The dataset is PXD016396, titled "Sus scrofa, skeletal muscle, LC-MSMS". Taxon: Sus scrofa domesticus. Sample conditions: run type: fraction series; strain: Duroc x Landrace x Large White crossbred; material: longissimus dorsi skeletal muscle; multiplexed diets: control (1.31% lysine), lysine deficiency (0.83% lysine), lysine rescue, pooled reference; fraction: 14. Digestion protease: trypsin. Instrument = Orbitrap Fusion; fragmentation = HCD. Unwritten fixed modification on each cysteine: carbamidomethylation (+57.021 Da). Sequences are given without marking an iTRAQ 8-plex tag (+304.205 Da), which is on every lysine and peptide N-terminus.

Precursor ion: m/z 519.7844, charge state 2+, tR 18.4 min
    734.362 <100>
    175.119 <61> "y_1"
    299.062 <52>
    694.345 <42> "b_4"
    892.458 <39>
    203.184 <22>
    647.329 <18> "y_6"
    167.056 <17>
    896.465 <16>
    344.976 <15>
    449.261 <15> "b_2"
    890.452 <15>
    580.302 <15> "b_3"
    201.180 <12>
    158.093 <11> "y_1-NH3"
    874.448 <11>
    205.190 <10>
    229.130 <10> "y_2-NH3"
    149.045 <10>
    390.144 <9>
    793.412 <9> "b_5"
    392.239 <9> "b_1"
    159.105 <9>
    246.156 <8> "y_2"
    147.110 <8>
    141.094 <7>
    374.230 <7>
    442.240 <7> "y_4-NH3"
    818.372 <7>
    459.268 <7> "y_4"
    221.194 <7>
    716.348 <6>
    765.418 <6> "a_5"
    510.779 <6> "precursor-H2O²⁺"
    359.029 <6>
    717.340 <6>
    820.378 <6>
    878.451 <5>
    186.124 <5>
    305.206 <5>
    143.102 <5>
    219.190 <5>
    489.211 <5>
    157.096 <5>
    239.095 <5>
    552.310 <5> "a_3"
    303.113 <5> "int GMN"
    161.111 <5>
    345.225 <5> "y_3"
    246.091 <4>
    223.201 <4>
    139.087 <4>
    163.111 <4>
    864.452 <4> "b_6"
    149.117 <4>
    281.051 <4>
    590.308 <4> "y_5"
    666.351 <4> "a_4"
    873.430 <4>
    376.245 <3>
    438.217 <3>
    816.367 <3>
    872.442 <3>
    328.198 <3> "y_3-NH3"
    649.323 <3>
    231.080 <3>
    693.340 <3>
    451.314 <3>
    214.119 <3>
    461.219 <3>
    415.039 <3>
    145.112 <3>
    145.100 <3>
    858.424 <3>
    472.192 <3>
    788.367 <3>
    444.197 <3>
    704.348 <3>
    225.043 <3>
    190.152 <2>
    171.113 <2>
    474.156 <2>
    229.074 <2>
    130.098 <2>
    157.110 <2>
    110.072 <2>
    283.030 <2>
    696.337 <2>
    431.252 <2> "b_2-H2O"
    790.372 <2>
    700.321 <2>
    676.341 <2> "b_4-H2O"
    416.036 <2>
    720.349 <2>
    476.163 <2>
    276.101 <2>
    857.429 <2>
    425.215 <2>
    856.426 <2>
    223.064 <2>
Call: SGMNVAR - near certain
PTMs: only the fixed ones
Formula: C35[13C]7H75N14[15N]O13S
Backbone bonds with an ion: 6 of 6
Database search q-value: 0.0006
From protein: Pyruvate kinase (PKM, A0A0B8S031)
Location: 67-73
Taxon: Sus scrofa
Neutral mass: 1037.554 Da
Residues the ladder does not order: none